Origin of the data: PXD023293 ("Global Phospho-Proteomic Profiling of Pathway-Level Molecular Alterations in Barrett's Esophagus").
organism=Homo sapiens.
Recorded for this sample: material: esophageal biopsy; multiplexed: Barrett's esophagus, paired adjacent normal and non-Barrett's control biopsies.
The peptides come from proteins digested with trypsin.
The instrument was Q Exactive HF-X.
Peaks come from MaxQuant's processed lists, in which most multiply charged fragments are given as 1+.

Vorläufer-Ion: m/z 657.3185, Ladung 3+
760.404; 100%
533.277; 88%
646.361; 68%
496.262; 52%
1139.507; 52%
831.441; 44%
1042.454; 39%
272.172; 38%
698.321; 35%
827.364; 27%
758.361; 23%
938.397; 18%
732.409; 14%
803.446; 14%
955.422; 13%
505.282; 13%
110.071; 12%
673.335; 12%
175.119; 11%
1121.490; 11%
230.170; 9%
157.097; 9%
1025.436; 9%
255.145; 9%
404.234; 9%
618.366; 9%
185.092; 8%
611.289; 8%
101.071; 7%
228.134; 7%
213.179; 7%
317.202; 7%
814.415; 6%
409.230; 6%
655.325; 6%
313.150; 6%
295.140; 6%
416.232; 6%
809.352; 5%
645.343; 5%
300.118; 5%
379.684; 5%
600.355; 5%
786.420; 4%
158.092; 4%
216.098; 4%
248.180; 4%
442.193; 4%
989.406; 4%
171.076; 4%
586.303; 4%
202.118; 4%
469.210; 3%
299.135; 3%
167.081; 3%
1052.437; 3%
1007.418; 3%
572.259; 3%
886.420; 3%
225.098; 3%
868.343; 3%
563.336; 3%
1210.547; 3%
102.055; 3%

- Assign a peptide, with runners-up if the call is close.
  (+229.16)-SSELNAPSQESDSHPR
Posterior probability: 0.99
Lower-ranked matches: none close

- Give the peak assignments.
  760.404 [b5], 533.277 [b3], 646.361 [b4], 496.262 [y4], 1139.507 [y10], 831.441 [b6], 1042.454 [y9], 272.172 [y2], 698.321 [y6], 827.364 [y7], 938.397 [y8-NH3], 732.409 [a5], 803.446 [a6], 955.422 [y8], 505.282 [a3], 110.071 [immonium H], 175.119 [y1], 1121.490 [y10-H2O], 230.170 [tag ion], 157.097 [PS-CO internal], 1025.436 [y9-NH3], 255.145 [y2-NH3], 404.234 [b2], 618.366 [a4], 185.092 [PS internal], 611.289 [y5], 101.071 [immonium Q], 228.134 [LN internal], 317.202 [b1], 814.415 [b6-NH3], 409.230 [y3], 313.150 [PSQ internal], 295.140 [PSQ-H2O internal], 809.352 [y7-H2O], 158.092 [y1-NH3], 216.098 [SQ internal], 442.193 [PSQE internal], 469.210 [y8-H2O++], 167.081 [PS-H2O internal], 225.098 [SH internal], 1210.547 [y11], 102.055 [immonium E]

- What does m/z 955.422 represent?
  The identity of the m/z 955.422 peak is y8: the last 8 residues (QESDSHPR), charge 1+.